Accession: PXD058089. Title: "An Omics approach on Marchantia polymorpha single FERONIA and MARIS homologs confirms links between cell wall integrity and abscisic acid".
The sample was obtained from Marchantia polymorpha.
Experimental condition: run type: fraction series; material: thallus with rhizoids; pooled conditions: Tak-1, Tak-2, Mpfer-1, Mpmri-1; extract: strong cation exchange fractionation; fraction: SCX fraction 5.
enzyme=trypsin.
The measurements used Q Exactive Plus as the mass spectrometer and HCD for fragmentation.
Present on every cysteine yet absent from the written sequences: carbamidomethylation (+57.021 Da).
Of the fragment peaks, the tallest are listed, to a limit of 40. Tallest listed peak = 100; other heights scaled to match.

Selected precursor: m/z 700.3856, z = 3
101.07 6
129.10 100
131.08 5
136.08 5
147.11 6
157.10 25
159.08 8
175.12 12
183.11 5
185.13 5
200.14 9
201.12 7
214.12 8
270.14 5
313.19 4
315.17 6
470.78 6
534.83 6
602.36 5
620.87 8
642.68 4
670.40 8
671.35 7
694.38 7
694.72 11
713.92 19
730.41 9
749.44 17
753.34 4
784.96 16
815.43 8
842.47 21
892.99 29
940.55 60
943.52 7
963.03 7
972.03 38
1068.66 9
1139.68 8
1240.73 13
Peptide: GVGTTDAASVTAKPIQSVLQR
Posterior probability: 0.99
PTMs: none
Elemental formula: C89H155N27O31
Theoretical neutral mass: 2098.1382 Da
Explained intensity: 88%
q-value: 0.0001
Fragment ions: 101.07 imm(Q), 129.10 a2, 131.08 int(GT-28), 157.10 b2, 159.08 int(GT), 175.12 y1, 183.11 int(VT-18), 200.14 int(AK), 201.12 int(VT), 214.12 b3, 315.17 b4, 470.78 y8^2+, 534.83 y9^2+, 602.36 y5, 620.87 y11^2+, 670.40 y12^2+, 694.38 precursor-18^3+, 694.72 precursor-17^3+, 713.92 y13^2+, 749.44 y14^2+, 784.96 y15^2+, 842.47 y16^2+, 892.99 y17^2+, 940.55 y8, 943.52 y18^2+, 972.03 y19^2+, 1068.66 y9, 1139.68 y10, 1240.73 y11